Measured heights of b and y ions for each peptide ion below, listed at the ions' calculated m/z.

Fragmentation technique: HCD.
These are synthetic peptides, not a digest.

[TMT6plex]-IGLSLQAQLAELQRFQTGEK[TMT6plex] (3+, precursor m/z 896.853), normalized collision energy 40
- 253.163 (4) [y2^2]
- 343.254 (94) [b1]
- 376.276 (100) [y1]
- 400.276 (84) [b2]
- 505.318 (13) [y2]
- 513.360 (60) [b3]
- 547.811 (5) [y7^2]
- 562.340 (48) [y3]
- 600.392 (100) [b4]
- 611.841 (6) [y8^2]
- 663.387 (50) [y4]
- 668.383 (29) [y9^2]
- 713.476 (54) [b5]
- 732.904 (8) [y10^2]
- 768.423 (12) [y11^2]
- 791.446 (23) [y5]
- 824.965 (15) [y12^2]
- 841.534 (71) [b6]
- 876.022 (9) [b14^2]
- 888.994 (12) [y13^2]
- 912.572 (43) [b7]
- 924.512 (18) [y14^2]
- 938.514 (51) [y6]
- 988.542 (16) [y15^2]
- 1040.630 (56) [b8]
- 1045.084 (9) [y16^2]
- 1088.600 (27) [y17^2]
- 1092.621 (5) [b18^2]
- 1153.714 (21) [b9]
- 1157.142 (13) [b19^2]
- 1173.653 (39) [y19^2]
- 1222.674 (10) [y8]
- 1224.751 (15) [b10]
- 1335.758 (12) [y9]
- 1353.794 (19) [b11]
- 1464.801 (9) [y10]
- 1648.922 (9) [y12]
- 1776.981 (7) [y13]
- 1848.018 (8) [y14]

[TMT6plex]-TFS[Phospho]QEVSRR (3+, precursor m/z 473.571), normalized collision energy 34
- 175.119 (79) [y1]
- 209.630 (7) [y3^2]
- 259.164 (100) [y4^2]
- 323.685 (13) [y5^2]
- 331.218 (34) [b1]
- 387.714 (23) [y6^2]
- 418.252 (34) [y3]
- 478.286 (22) [b2]
- 517.320 (16) [y4]
- 646.363 (9) [y5]

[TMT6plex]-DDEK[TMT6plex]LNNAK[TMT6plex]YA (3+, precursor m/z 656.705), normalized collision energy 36
- 345.197 (42) [b1]
- 460.224 (100) [b2]
- 473.766 (55) [b4^2]
- 530.308 (30) [b5^2]
- 587.329 (55) [b6^2]
- 589.267 (30) [b3]
- 610.376 (45) [y3]
- 644.351 (88) [b7^2]
- 679.869 (39) [b8^2]
- 681.413 (45) [y4]
- 690.424 (36) [y8^2]
- 754.945 (91) [y9^2]
- 795.456 (48) [y5]
- 812.459 (42) [y10^2]
- 909.499 (39) [y6]
- 1022.583 (21) [y7]